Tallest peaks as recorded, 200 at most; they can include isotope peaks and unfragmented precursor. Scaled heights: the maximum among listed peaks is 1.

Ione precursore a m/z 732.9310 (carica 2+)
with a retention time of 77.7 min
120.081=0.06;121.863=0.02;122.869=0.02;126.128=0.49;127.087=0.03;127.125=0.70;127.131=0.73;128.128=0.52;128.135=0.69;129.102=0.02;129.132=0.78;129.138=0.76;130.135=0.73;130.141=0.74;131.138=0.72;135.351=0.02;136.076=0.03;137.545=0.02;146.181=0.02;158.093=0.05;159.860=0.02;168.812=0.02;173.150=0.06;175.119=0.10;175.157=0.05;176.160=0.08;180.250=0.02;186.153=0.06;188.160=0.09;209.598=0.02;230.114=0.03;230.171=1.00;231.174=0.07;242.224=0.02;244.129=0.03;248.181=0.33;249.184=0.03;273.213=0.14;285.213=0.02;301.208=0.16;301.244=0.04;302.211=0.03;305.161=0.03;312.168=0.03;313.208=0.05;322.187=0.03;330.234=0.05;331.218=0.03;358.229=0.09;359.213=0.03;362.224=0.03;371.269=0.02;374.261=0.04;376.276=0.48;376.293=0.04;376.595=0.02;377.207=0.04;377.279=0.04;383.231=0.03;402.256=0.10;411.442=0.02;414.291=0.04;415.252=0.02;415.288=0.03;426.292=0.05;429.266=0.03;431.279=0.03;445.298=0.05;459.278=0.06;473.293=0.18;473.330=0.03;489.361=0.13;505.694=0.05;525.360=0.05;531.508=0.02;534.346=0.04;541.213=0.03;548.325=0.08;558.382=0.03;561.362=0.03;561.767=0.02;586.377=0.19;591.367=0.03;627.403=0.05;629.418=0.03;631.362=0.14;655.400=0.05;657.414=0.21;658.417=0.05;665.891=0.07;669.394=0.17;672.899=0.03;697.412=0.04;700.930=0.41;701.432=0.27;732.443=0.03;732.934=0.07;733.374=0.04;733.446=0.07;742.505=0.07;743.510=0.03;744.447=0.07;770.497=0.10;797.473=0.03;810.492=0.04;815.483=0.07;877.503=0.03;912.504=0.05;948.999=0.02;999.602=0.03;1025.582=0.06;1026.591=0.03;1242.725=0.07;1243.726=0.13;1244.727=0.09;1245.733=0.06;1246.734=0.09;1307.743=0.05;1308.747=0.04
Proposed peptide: [TMT6plex]-ATALAIM[Oxidation]GDK[TMT6plex]
ID confidence: near certain, 99%
PTMs: a TMT 6/10/11-plex tag on the N-terminus, oxidation on M7 and a TMT 6/10/11-plex tag on K10
Formula: C58[13C]8H115N13[15N]2O19S
Theoretical neutral mass: 1463.8423 Da
Mass error: +3.5 ppm
Explained intensity: 74%
Source protein: Prolow-density lipoprotein receptor-related protein 1 (Lrp1, Q91ZX7)
Position in protein: 1790-1799
Species: Mus musculus
Neutral mass: 1463.847 Da
Order not fixed by the main ion series: G8-D9
Annotation: 230.171 whole tag | 129.132 reporter | 129.138 reporter | 130.141 reporter | 127.131 reporter | 130.135 reporter | 131.138 reporter | 127.125 reporter | 128.135 reporter | 128.128 reporter | 126.128 reporter | 376.276 y1 | 700.930 p-CH4SO(2+) | 701.432 p-CH4SO(2+) 13C | 657.414 b5 | 586.377 b4 | 473.293 b3 | 301.208 b1 | 631.362 y4-CH4SO | 273.213 a1 | 402.256 b2 | 770.497 b6 | 548.325 y3 | 231.174 whole tag 13C | 744.447 y5-CH4SO | 815.483 y6-CH4SO | 742.505 a6 | 732.934 p(2+) | 1025.582 b9-CH4SO | 445.298 a3 | 658.417 b5 13C | 374.261 a2 | 629.418 a5 | 999.602 y8-CH4SO | 302.211 b1 13C | 558.382 a4 | 743.510 a6 13C | 1026.591 b9-CH4SO 13C

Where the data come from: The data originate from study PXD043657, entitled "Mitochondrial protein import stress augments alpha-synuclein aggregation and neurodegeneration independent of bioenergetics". The sample is from Mus musculus. Digestion: trypsin. Instrument used: Orbitrap Fusion Lumos.